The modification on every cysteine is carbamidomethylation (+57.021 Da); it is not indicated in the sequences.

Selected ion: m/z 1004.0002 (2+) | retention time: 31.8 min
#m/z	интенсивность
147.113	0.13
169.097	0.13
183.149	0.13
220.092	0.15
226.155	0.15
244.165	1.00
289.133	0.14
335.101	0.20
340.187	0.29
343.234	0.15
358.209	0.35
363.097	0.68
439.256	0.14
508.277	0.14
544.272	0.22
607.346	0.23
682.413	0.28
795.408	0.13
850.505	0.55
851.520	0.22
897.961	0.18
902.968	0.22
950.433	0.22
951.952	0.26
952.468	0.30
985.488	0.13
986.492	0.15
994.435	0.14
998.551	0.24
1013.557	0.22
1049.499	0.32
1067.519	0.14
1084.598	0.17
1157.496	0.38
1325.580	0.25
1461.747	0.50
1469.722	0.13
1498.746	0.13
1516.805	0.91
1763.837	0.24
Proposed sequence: SN(deam)CKPSTFAYPAPLEVPK, very strong
Elemental formula: C91H139N21O28S | Monoisotopic mass: 2005.9819 Da | Explained intensity: 63% | Backbone bonds with an ion: 10 of 17 | Neutral mass: 2005.986 Da | Order not shown by the fragments: S1-N2, P5-F8, P11-A12, P13-E15
Interpreted peaks: 147.113 (y1), 169.097 (int PA), 226.155 (y2-H2O), 244.165 (y2), 289.133 (int CK), 335.101 (a3), 340.187 (int PLE), 343.234 (y3), 363.097 (b3), 439.256 (int PLEV), 508.277 (int PAPLE), 607.346 (int PAPLEV), 682.413 (y6), 850.505 (y8), 902.968 (y16++), 994.435 (b9), 1013.557 (y9), 1084.598 (y10), 1157.496 (b10), 1325.580 (b12), 1516.805 (y14), 1763.837 (b16)

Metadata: Species sampled: Homo sapiens. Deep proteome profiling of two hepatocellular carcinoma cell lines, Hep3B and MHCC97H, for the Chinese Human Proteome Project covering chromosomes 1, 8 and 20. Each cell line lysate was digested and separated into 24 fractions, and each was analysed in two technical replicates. Sample conditions: run type: fraction series; strain: Hep3B; material: cells; health: hepatocellular carcinoma; method: Q Exactive, data-dependent LC-MS/MS; fraction: fraction 6. The fragmentation method was HCD.